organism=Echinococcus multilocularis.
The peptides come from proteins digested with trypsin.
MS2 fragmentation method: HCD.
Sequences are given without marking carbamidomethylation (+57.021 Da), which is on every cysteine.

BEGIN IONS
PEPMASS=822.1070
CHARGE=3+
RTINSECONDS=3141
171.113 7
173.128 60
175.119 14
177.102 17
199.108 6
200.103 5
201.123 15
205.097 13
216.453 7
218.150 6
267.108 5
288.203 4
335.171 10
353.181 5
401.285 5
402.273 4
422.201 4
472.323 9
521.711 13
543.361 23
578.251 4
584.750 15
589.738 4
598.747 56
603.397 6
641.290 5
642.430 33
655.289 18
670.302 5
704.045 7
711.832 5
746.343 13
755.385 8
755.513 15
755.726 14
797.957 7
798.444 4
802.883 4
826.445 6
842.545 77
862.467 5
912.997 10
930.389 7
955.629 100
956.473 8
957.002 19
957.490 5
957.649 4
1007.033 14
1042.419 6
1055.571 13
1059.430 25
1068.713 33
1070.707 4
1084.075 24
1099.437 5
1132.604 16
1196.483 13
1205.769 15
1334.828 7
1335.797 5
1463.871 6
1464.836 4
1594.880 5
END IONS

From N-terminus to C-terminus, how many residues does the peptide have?
23 residues.

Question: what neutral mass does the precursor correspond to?
Multiplying (m/z − 1.00728) by 3 gives a neutral mass of 2463.299 Da.

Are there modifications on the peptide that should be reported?
The answer is no.

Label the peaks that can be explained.
y1 (175.119), y2 (288.203), y3 (401.285), y4 (472.323), y5 (543.361), y6 (642.430), y7 (755.513), y8 (842.545), y9 (955.629), y10 (1068.713), y11 (1205.769), y11²⁺ (603.397), y12 (1334.828), y13 (1463.871), y14²⁺ (797.957), y15²⁺ (862.467), y16²⁺ (912.997), y18²⁺ (1007.033), y19²⁺ (1055.571), y20²⁺ (1084.075), y21²⁺ (1132.604), b2 (201.123), b14-H2O²⁺ (746.343), b15-H2O²⁺ (802.883), a2 (173.128), int(VA) (171.113), int(PT) (199.108), int(EH) (267.108), int(PGPT) (353.181)

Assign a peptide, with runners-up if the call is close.
SLPGPTSTEMEEHIISIVAALLR (confidence 99%)

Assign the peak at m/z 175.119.
That's y1 at m/z 175.119, in other words the last residue (R), charge 1+.